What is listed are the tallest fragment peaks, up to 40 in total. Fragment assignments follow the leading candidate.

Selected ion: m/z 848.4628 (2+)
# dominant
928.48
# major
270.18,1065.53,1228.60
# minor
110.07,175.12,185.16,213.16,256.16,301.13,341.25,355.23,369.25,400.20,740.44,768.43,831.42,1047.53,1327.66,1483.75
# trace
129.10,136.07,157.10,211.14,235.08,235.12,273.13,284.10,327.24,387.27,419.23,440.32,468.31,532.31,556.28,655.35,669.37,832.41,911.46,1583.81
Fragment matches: y1 175.12; y3 387.27; y7 831.42; y8 928.48; y9 1065.53; y10 1228.60; y11 1327.66; y13 1483.75; b2 213.16; b3 270.18; b4 369.25; b5 468.31; b7 768.43; y8-NH3 911.46; y9-H2O 1047.53; a2 185.16; a4 341.25; a5 440.32; a7 740.44; internal VG-CO 129.10; internal VG 157.10; internal HP 235.12; internal VGV 256.16; internal YH-CO 273.13; internal YH 301.13; internal VGVV 355.23; internal VYH 400.20; internal GVVY 419.23; imm. H 110.07; imm. Y 136.07
Best match: IVGVVYHPSNNELVR
Match confidence: 0.99
Lower-ranked matches: nothing close
Mods: none
Elemental formula: C76H122N22O22
Calculated monoisotopic mass: 1694.9104 Da
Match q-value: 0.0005

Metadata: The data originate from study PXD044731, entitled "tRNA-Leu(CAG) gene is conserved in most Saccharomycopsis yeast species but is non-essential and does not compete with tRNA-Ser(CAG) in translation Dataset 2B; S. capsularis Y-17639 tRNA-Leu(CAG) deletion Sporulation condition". Organism of origin: Saccharomycopsis capsularis. Experimental condition: strain: NRRL Y-17639; genotype: tRNA-Leu(CAG) deletion; material: cells; treatment: sporulation condition; medium: YM agar; time: 24 days at 25 °C. The proteins had been digested by trypsin. What were the spectra measured on? Q Exactive. Processing: isotope clusters collapsed and converted to charge 1; other peaks left as measured.